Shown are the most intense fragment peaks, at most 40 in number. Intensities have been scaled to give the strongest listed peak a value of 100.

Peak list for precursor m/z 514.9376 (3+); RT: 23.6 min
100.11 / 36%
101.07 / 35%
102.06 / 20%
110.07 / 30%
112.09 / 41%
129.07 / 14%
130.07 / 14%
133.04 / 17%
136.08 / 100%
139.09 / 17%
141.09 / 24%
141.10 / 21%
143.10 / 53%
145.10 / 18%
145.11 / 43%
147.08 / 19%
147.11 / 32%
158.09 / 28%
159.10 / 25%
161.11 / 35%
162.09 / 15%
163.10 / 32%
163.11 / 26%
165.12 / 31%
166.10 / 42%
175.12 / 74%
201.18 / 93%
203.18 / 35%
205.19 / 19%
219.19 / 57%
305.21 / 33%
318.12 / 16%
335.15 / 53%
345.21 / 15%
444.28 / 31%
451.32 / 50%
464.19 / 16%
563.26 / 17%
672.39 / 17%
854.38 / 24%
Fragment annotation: {"136.08": "Y immonium", "175.12": "y1+", "335.15": "y2+", "112.09": "R-NH3 immonium", "101.07": "Q immonium", "158.09": "y1-NH3+", "854.38": "y6+", "102.06": "E immonium", "563.26": "y4+", "133.04": "C(cam) immonium", "672.39": "b3-NH3+", "318.12": "y2-NH3+", "464.19": "y3+", "345.21": "b3++"}
Best hit: [+304.2054]-RLDYQVEC[+57.0215]R
Est. probability: 0.99
Molecular formula: C58[13C]7H107N20[15N]O20S
Share of listed intensity explained: 36%
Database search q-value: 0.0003
Protein: ATP synthase subunit b, mitochondrial (ATPsynB, Q94516)
Protein positions: 186-194
Neutral mass: 1541.791 Da

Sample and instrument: Sample species: Drosophila melanogaster. Sample details: material: male reproductive system (testis, accessory gland, ejaculatory duct, ejaculatory bulb); extract: TiO2 phosphopeptide enrichment; mixed conditions: Wolbachia wMel-infected and uninfected males, 3 replicates each. The proteins were cleaved with trypsin. How were the spectra acquired? On Q Exactive HF, using HCD.